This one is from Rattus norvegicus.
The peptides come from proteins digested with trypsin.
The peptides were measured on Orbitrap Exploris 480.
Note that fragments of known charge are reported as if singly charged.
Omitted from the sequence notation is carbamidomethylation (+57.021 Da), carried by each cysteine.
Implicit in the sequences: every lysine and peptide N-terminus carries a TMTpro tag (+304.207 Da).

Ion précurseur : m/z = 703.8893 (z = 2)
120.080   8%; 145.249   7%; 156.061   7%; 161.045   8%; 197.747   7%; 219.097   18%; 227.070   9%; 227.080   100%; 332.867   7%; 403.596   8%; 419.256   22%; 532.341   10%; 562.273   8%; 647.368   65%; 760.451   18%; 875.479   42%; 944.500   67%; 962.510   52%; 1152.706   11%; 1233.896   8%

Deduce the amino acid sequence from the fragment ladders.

The precursor is at m/z 703.8893, its charge is 2+, and its neutral mass is 1405.764 Da.

b series, read from the N-terminus, starting from a proton (1.007):
b1 419.256: +418.249 = N with the terminal +304.21
b2 532.341: +113.085 = L/I
b3 647.368: +115.027 = D
b4 760.451: +113.083 = L/I
b5 875.479: +115.028 = D
b6 962.510: +87.031 = S
From the final b ion to the whole peptide (MH+ minus water): 426.25 = an unassigned stretch

Result: NLDLDS{426.25}, incomplete where a mass is shown. Each L may be isoleucine.

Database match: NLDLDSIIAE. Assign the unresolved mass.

IIAE accounts for the 426.25 gap (calc. 426.248).
Whole peptide: calculated 1405.763 Da, measured 1405.764.

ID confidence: 99%
Peak identities: y2 (219.097), b1 (419.256), b2 (532.341), b3 (647.368), b4 (760.451), b5 (875.479), b6-H2O (944.500), b6 (962.510)